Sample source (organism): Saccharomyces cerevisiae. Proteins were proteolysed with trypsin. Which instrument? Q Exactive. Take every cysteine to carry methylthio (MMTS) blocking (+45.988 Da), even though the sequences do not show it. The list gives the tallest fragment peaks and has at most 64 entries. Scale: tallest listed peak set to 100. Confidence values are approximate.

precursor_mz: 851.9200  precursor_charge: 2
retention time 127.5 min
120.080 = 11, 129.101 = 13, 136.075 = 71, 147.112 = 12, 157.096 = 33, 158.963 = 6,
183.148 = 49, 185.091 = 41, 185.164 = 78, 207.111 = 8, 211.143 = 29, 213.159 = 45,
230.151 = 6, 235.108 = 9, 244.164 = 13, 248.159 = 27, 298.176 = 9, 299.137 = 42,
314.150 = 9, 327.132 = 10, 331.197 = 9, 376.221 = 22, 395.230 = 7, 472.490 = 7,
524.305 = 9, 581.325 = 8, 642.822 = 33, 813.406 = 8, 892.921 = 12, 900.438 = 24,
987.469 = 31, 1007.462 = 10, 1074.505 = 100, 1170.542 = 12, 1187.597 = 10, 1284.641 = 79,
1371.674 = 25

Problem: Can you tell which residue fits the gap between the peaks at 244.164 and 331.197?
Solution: Taking the difference yields 87.033, in agreement with serine (S), residue mass 87.032.

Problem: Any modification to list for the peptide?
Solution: None to report.

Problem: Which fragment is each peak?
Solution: 147.112: y1 | 244.164: y2 | 331.197: y3 | 813.406: y7 | 900.438: y8 | 987.469: y9 | 1074.505: y10 | 1187.597: y11 | 1284.641: y12 | 642.822: y12^2+ | 1371.674: y13 | 235.108: b2 | 129.101: y1-H2O | 314.150: b3-H2O | 207.111: a2 | 157.096: int. SP-CO | 183.148: int. PI-CO | 185.091: int. SP | 211.143: int. PI | 298.176: int. SPI | 395.230: int. PSPI | 120.080: Imm-F

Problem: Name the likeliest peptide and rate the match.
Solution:
  FSPSPISSSTFSFSPK [confident, 99%]

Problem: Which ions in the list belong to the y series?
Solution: y1, y2, y3, y7, y8, y9, y10, y11, y12 and y13.

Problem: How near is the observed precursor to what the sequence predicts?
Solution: The calculated value is m/z 851.9198, and the resulting error is +0.3 ppm.

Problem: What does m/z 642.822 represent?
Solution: Assignment for m/z 642.822: y12^2+, i.e. the last 12 residues (PISSSTFSFSPK), charge 2+.

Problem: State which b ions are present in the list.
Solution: b2.